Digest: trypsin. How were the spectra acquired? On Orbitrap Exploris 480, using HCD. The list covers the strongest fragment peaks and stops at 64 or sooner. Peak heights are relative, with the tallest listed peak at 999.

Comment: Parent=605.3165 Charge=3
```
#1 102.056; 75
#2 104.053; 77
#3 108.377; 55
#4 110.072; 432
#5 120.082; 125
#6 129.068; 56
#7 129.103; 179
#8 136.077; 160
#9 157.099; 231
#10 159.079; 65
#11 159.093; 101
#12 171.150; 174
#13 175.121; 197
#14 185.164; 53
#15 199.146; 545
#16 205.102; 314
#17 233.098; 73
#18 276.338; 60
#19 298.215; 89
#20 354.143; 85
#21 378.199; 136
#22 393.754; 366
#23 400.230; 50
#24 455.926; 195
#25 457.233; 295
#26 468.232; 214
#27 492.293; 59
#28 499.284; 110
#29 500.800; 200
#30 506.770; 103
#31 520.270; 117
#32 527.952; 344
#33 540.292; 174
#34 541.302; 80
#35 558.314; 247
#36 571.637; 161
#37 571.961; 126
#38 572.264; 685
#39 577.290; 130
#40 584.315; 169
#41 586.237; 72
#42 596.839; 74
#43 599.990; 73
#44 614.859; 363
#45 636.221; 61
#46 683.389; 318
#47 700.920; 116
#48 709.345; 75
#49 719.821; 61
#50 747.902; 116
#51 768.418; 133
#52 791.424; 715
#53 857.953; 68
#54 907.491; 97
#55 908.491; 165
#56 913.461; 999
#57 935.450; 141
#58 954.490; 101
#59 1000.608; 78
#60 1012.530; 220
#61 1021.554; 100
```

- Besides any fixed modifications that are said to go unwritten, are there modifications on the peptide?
  Negative.

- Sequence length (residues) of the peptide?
  16 residues in total.

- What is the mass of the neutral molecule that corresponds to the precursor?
  1812.928 Da, which is the difference m/z − 1.00728 multiplied by 3.

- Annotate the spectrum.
  - 791.424: y14²⁺
- 110.072: imm H
- 393.754: y7²⁺
- 614.859: y11²⁺
- 527.952: y14³⁺
- 683.389: y12²⁺
- 205.102: a2
- 558.314: y10²⁺
- 500.800: y9²⁺
- 175.121: y1
- 571.637: y15³⁺
- 747.902: y13²⁺
- 354.143: int(SEH)
- 1000.608: y9
- 104.053: imm M
- 102.056: imm E
- 233.098: b2
- 586.237: b5
- 492.293: y9-NH3²⁺

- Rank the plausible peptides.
  TMSEHIDVDVSGVLRR
Chance of being right: 99%